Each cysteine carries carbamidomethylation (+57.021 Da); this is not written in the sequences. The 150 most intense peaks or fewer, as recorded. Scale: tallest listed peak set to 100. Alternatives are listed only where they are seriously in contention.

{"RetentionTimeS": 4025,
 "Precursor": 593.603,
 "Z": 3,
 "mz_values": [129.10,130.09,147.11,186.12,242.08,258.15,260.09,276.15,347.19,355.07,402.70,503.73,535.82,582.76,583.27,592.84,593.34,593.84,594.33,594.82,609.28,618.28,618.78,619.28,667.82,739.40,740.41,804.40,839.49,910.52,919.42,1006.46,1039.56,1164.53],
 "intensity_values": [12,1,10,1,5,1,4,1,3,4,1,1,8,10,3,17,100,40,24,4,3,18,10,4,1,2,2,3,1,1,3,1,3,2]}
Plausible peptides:
- GSDANVAGTSN(deam)GKEWER, probability 90%
Modifications: deamidation on N11
Chemical formula: C72H111N23O30
Calculated mass: 1777.7867 Da
Bonds covered: 7 of 16
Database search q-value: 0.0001
Species: Pseudomonas putida
Fragment assignments:
y6	804.40
y6^2	402.70
y7	919.42
y8	1006.46
y8^2	503.73
y10	1164.53
y10^2	582.76
y11^2	618.28
y12^2	667.82
b3	260.09
y11-18^2	609.28
b3-18	242.08
internal GK	186.12
internal KE	258.15
y10^2 iso1	583.27
y11^2 iso1	618.78
y11^2 iso2	619.28

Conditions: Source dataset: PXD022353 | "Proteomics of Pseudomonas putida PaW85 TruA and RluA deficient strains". The sample originates from Pseudomonas putida KT2440. Sample details: strain: PaW85 (KT2440 isogenic); material: whole cells; genotype: wild type; medium: M9 glucose + casamino acids; time: mid-log phase. Proteolysis: trypsin. Instrument: LTQ Orbitrap XL.